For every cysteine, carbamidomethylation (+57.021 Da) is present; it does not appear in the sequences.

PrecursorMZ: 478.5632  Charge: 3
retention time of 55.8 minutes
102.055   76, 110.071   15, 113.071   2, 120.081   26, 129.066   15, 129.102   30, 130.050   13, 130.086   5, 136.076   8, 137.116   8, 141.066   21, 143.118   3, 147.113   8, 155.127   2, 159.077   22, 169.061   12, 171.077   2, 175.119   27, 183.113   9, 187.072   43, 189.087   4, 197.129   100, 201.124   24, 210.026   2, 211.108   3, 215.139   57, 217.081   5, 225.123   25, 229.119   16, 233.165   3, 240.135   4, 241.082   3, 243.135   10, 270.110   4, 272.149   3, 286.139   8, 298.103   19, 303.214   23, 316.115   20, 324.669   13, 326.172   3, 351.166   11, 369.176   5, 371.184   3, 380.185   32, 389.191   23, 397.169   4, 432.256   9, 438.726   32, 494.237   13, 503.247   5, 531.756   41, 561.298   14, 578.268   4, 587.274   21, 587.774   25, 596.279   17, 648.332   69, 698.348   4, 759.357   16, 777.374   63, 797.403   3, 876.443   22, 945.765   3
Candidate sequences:
1. ELEGEVESEQ(deam)KR (firm, 99%)
PTMs: deamidation on Q10
Elemental formula: C58H96N16O26
Calculated monoisotopic mass: 1432.6682 Da
Error: -0.3 ppm
Observed mass: 1432.668 Da
Fragment ions: [(102.055, "a1"), (159.077, "internal EG-CO"), (169.061, "internal EG-H2O"), (175.119, "y1"), (187.072, "internal EG"), (189.087, "internal ES-CO"), (201.124, "internal EV-CO"), (211.108, "internal EV-H2O"), (215.139, "a2"), (217.081, "internal ES"), (225.123, "b2-H2O"), (229.119, "internal EV"), (243.135, "b2"), (272.149, "y4-H2O++"), (286.139, "internal GEV"), (298.103, "internal EGE-H2O"), (303.214, "y2"), (316.115, "internal EGE"), (324.669, "y5++"), (380.185, "y6-H2O++"), (389.191, "y6++"), (432.256, "y3"), (438.726, "y7++"), (494.237, "y8-H2O++"), (503.247, "y8++"), (531.756, "y9++"), (561.298, "y4"), (587.274, "y10-H2O++"), (587.774, "y10-H2O++ isotope"), (596.279, "y10++"), (648.332, "y5"), (759.357, "y6-H2O"), (777.374, "y6"), (876.443, "y7")]

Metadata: The sample analysed here came from Homo sapiens. Recorded for this sample: material: formalin-fixed paraffin-embedded tumor tissue; clinical group: diffuse large B-cell lymphoma; mixed: patient tumor and super-SILAC cell line standard; extract: tryptic peptides, strong anion exchange fractionation. The protease here was trypsin. The spectra were recorded with HCD fragmentation.